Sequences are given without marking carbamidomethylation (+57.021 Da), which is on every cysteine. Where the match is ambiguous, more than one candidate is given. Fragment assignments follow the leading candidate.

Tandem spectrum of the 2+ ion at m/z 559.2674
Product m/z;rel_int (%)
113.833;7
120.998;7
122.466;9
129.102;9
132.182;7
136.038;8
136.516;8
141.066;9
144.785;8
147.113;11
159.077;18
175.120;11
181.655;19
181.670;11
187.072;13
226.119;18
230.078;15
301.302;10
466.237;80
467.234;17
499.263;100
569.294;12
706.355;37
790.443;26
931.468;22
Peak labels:
147.11	y1 +K
569.29	y5
706.36	y6 +H
931.47	y8 +PQ
466.24	y8 2+
187.07	b2 +GE
129.10	y1-H2O
159.08	a2
Ranked matches:
- GEPQHFTSSK	0.90
PTMs: none | Monoisotopic mass: 1116.5200 Da | Precursor error: +0.2 ppm | Cleavages seen: 4 of 9 | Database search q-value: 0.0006 | Protein match: Trehalase (Rv2402, P71741) | Taxon: Mycobacterium tuberculosis | Observed mass: 1116.520 Da

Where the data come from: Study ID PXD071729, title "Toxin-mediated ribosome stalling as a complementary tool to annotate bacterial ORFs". Sample origin: Mycobacterium tuberculosis H37Rv. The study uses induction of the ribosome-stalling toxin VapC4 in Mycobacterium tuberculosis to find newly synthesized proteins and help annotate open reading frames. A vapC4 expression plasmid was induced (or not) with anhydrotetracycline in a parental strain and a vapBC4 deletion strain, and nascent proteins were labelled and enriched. Protease: trypsin. Note that the instrument was Orbitrap Eclipse.